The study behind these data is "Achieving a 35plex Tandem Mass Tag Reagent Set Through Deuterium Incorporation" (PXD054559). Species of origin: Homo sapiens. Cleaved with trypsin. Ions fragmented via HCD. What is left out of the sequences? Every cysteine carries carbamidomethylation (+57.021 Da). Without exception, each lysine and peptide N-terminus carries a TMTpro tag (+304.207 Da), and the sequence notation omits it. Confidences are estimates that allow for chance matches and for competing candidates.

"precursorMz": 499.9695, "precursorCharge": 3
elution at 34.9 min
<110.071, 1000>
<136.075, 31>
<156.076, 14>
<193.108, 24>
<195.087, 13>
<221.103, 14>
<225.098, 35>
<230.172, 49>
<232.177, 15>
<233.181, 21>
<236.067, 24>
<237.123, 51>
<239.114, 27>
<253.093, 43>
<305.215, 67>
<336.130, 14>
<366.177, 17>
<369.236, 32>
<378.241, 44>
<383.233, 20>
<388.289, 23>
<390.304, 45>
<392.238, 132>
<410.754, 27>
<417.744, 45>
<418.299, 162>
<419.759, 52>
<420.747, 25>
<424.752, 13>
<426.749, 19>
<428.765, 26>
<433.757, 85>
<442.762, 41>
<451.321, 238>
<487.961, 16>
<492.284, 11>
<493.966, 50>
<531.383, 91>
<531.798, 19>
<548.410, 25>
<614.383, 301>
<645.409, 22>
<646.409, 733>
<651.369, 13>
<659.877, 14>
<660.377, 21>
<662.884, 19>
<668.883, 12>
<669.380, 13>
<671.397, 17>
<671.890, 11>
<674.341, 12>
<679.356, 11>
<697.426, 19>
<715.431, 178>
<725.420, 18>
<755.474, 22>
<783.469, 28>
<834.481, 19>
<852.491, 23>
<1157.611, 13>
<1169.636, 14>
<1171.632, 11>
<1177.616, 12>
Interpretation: ELVHTYK
Est. probability: 0.85
Alternatives: LEVHTYK (0.10)
Two adjacent residues could be the other way round.
PTMs: only the fixed ones; Formula: C57[13C]14H114N12[15N]4O18; Explained intensity: 73%; Cleavages seen: 4 of 6; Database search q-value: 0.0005; Source protein: phospholipase A2 inhibitor and Ly6/PLAUR domain-containing protein (PINLYP, A6NC86); Measured neutral mass: 1496.887 Da
Peak labels under the best match:
* 451.321 = y1
* 614.383 = y2
* 715.431 = y3
* 852.491 = y4
* 426.749 = y4++
* 646.409 = b3
* 783.469 = b4
* 392.238 = b4++
* 442.762 = b5++
* 697.426 = y3-H2O
* 834.481 = y4-H2O
* 417.744 = y4-H2O++
* 383.233 = b4-H2O++
* 433.757 = b5-H2O++
* 755.474 = a4
* 493.966 = prec-H2O+++
* 221.103 = int HT-H2O
* 239.114 = int HT
* 110.071 = immonium H
* 136.075 = immonium Y
* 305.215 = intact tag